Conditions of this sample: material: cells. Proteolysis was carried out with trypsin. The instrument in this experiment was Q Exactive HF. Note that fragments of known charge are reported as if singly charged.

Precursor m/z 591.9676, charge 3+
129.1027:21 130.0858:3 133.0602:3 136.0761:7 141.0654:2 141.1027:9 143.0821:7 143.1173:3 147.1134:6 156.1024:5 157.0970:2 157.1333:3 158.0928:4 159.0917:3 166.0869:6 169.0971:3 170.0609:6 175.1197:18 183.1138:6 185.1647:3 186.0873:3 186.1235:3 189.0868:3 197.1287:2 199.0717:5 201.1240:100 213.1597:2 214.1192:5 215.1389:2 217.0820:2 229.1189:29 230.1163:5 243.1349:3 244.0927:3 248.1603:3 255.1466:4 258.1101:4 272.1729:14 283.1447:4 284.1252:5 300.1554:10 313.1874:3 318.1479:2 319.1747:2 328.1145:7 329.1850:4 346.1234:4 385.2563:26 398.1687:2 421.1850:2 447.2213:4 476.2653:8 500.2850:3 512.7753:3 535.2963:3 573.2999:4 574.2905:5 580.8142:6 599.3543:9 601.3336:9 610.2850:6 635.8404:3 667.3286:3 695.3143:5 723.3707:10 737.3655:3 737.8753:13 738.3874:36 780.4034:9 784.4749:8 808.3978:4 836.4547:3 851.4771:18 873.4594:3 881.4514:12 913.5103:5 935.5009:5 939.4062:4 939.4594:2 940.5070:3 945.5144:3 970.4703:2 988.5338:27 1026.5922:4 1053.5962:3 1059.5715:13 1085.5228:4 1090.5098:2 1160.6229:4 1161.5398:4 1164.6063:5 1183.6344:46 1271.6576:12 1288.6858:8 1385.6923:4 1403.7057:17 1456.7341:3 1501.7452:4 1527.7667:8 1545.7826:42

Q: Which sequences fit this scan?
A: DIAADQTAHLHTDIPR
Assignment confidence: 99%

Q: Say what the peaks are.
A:
- AA internal, 143.08
- y1-NH3, 158.09
- y1, 175.12
- TD-CO internal, 189.09
- TD-H2O internal, 199.07
- a2, 201.12
- TD internal, 217.08
- b2, 229.12
- QT internal, 230.12
- DQ internal, 244.09
- y2-NH3, 255.15
- AAD internal, 258.11
- y2, 272.17
- b3, 300.16
- y3, 385.26
- y4, 500.29
- y10++, 580.81
- y5, 601.33
- y11-H2O++, 635.84
- y13++, 737.88
- y6, 738.39
- y7, 851.48
- y8, 988.53
- y9, 1059.57
- y10, 1160.62
- y11-NH3, 1271.66
- y11, 1288.69
- y12-H2O, 1385.69
- y12, 1403.71
- y13-H2O, 1456.73
- y14-H2O, 1527.77
- y14, 1545.78

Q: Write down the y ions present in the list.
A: y1, y2, y3, y4, y5, y6, y7, y8, y9, y10, y11, y12, y13 and y14.

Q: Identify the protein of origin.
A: Membrane dipeptidase (Peptidase family M19) (SRIMR7_24930, A0ABY3Z503), residues 40 to 55.

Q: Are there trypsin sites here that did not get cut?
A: No.